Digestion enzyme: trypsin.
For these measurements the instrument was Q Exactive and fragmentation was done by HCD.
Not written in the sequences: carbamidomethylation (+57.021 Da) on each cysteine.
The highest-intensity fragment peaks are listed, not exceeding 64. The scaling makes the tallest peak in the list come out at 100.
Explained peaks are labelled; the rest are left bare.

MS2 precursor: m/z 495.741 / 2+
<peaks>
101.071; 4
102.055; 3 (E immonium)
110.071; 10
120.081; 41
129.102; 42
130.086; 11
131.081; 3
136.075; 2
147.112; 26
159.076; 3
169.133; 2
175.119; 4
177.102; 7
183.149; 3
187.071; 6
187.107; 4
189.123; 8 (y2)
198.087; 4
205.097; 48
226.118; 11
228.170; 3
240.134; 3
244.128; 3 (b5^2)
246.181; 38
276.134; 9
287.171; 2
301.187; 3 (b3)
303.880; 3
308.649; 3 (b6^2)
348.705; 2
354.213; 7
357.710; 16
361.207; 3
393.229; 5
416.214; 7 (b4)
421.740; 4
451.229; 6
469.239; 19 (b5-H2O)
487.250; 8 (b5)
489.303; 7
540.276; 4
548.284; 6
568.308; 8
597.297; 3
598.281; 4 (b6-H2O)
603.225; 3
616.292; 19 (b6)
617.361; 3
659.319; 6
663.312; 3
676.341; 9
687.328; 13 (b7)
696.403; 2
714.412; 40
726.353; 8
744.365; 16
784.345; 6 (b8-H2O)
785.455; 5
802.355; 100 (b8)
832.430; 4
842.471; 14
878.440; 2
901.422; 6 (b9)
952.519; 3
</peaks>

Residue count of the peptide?
The peptide is 10 residues long.

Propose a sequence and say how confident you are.
  KATDAEADVA, 99%

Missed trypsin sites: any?
Cleavage did not occur after K1; the total is 1.

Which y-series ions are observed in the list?
y2.

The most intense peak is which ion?
The ion observed at m/z 802.355 is b8. It represents the first 8 residues (KATDAEAD), charge 1+.

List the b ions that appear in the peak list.
b3, b4, b5, b6, b7, b8 and b9.